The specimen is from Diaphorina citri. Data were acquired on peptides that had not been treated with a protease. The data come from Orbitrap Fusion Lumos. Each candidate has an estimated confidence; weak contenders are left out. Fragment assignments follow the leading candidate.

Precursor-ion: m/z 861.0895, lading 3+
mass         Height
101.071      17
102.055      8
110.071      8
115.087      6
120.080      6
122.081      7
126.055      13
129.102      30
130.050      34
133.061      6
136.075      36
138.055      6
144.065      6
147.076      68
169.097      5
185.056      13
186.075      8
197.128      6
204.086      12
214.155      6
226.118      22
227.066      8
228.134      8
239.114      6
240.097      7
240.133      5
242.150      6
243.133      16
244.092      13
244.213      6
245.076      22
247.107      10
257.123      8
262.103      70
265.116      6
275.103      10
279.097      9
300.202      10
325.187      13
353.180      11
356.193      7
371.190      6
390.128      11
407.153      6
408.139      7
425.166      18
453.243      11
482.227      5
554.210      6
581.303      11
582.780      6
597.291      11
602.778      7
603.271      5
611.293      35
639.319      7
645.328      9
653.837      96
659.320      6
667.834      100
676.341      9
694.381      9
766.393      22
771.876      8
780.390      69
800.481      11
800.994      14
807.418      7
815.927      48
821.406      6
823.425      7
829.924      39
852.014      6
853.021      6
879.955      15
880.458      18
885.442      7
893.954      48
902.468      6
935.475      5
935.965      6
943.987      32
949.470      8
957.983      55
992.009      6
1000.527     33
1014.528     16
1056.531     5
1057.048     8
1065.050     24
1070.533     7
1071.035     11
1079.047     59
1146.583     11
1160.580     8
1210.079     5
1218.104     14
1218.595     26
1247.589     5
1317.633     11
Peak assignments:
147.08,y1
262.10,y2
425.17,y3
554.21,y4
1247.59,y10
676.34,b5
582.78,b9^2
611.29,b10^2
667.83,b11^2
780.39,b13^2
829.92,b14^2
893.95,b15^2
957.98,b16^2
1014.53,b17^2
1079.05,b18^2
1160.58,b19^2
130.05,y1-NH3
244.09,y2-H2O
245.08,y2-NH3
407.15,y3-H2O
408.14,y3-NH3
659.32,b5-NH3
602.78,b10-NH3^2
1317.63,b11-NH3
771.88,b13-NH3^2
821.41,b14-NH3^2
885.44,b15-NH3^2
949.47,b16-NH3^2
1070.53,b18-NH3^2
214.16,int. QI-CO
226.12,int. PQ
228.13,int. NL
242.15,int. QI
243.13,int. LE
257.12,int. QQ
279.10,int. YD
325.19,int. PQV
353.18,int. QIE-H2O
356.19,int. QVQ
371.19,int. QIE
453.24,int. PQVQ
581.30,int. PQVQQ
101.07,Q immonium
102.06,E immonium
136.08,Y immonium
1071.04,b18-NH3^2 M+1
Suggested sequence: RYNLERMSNGLPQVQQIEYDQ 99%
Mods: none; Molecular formula: C110H173N33O37S; Theoretical neutral mass: 2580.2391 Da; Error: +2.9 ppm; Bond coverage: 12 of 20; Protein match: Allergen Cr-PI (LOC103514781, A0A1S4EI64)